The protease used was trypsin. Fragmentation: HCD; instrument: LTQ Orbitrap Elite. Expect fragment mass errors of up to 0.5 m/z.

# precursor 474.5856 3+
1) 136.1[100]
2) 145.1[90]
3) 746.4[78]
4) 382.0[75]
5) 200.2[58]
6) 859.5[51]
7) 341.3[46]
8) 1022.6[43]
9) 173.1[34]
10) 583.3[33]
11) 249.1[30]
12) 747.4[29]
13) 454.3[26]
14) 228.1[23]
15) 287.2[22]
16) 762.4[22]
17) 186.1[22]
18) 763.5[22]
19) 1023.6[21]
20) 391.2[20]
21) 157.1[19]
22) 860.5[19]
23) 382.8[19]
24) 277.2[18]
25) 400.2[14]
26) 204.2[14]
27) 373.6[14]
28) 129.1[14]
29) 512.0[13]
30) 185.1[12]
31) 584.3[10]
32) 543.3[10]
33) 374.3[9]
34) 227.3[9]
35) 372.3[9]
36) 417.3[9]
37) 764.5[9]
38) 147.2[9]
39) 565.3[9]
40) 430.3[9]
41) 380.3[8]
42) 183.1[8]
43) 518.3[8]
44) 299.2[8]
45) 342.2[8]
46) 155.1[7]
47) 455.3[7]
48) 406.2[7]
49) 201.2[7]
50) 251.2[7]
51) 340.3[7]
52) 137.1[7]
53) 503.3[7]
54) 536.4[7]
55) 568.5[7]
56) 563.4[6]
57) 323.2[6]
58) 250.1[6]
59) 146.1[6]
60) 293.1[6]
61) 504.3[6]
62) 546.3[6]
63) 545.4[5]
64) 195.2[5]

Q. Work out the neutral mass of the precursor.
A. Take the m/z, subtract 1.00728, multiply what remains by 3, and you get 1420.735 Da.

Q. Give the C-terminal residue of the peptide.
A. It is lysine (K).

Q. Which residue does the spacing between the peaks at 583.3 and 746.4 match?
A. Between the peaks lies a gap of 163.1, matching tyrosine (Y), for which the residue mass is 163.1.

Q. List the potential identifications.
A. TANLYLYEIHGK
Confidence in the match: 0.99

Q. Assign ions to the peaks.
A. 147.2 -> y1, 204.2 -> y2, 341.3 -> y3, 454.3 -> y4, 583.3 -> y5, 746.4 -> y6, 859.5 -> y7, 430.3 -> y7^2, 1022.6 -> y8, 512.0 -> y8^2, 568.5 -> y9^2, 417.3 -> y10^3, 173.1 -> b2, 287.2 -> b3, 400.2 -> b4, 563.4 -> b5, 129.1 -> y1-H2O, 186.1 -> y2-H2O, 323.2 -> y3-H2O, 565.3 -> y5-H2O, 155.1 -> b2-H2O, 545.4 -> b5-H2O, 546.3 -> b5-NH3, 145.1 -> a2, 372.3 -> a4, 136.1 -> Y immonium, 455.3 -> y4 M+1, 584.3 -> y5 M+1, 747.4 -> y6 M+1, 860.5 -> y7 M+1, 1023.6 -> y8 M+1